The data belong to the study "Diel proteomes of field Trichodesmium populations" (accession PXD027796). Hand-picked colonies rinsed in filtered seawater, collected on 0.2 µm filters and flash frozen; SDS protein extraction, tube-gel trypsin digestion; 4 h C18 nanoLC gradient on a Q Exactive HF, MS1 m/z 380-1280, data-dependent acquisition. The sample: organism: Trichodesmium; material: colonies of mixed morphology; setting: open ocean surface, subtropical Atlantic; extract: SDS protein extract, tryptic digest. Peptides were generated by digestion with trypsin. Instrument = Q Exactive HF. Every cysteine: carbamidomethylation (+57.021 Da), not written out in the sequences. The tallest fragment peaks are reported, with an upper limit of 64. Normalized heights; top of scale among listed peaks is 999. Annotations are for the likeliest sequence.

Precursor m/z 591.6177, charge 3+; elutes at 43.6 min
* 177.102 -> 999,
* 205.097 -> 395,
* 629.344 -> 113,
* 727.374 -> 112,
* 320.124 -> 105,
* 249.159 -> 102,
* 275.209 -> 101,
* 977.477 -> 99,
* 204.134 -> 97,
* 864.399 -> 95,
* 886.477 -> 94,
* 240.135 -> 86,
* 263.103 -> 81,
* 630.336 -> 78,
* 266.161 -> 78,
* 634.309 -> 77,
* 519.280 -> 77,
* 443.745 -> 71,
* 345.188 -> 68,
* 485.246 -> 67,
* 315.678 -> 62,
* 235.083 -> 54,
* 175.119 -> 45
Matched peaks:
275.209,y(2) +KK
519.280,y(4) +DE
634.309,y(5) +D
864.399,y(7) +TE
977.477,y(8) +I
727.374,y(12)^2
485.246,y(12)^3
205.097,b(2) +GF
320.124,b(3) +D
177.102,a(2)
263.103,int(FD)
266.161,int(HK)
Likeliest peptide: GFDPNHKITEDDEKK (high, 99%)
Chemical formula: C76H117N21O28 | Precursor neutral mass: 1771.831 Da | Residues the ladder does not order: G1-F2, P4-K7, T9-E10, D12-E13